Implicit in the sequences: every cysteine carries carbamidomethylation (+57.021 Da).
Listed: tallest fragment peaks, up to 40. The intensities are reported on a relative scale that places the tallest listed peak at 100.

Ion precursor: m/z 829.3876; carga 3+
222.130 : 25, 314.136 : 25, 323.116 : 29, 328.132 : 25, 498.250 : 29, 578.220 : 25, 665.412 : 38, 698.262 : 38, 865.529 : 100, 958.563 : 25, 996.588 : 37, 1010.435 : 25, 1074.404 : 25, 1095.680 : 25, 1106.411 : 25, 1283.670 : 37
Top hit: GHGTQCGFCTPGMVMSIYTLLR, 0.60
Fragment annotation: y7 865.529; y11 1283.670; b7 698.262; b10 1106.411

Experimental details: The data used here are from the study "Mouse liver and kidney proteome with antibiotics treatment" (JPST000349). The sample comes from Mus musculus. Sample conditions: material: liver. Proteins were subjected to digestion with trypsin. The mass spectrometer used for acquisition was TripleTOF 5600.